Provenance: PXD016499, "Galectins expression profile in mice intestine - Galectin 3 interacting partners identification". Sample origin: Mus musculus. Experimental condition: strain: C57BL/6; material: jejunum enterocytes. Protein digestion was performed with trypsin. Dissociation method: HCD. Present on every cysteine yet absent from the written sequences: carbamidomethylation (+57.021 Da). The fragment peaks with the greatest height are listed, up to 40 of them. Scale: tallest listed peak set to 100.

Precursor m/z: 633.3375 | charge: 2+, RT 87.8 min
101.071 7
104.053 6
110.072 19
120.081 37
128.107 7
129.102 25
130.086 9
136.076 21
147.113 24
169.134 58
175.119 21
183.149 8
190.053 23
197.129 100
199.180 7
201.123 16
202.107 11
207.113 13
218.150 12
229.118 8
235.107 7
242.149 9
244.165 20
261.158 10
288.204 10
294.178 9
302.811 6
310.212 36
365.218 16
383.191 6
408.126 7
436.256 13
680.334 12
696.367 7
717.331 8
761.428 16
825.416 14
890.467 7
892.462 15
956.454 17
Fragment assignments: y1 +K 147.113 | y2 +A 218.150 | y3 +F 365.218 | y4 +A 436.256 | y7 +EM[+15.9949]I 825.416 | y8 +M 956.454 | b2 +[+26.0157]-LG 197.129 | b3 +L 310.212 | b6 +MEM[+15.9949] 717.331 | y1-H2O 129.102 | y1-NH3 130.086 | y2-NH3 201.123 | y8-CH4SO 892.462 | a2 169.134 | internal MEM[+15.9949] 408.126 | Imm-M 104.053 | Imm-F 120.081
Leading candidate: [+26.0157]-LGLMEM[+15.9949]IAFAK (90%)
PTMs: an acetaldehyde adduct on the N-terminus and oxidation on M6
Theoretical neutral mass: 1264.6560 Da
Precursor mass error: +3.5 ppm
Matched intensity: 61%
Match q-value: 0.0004
Observed mass: 1264.660 Da
Order taken from the database: L1-G2, E5-M6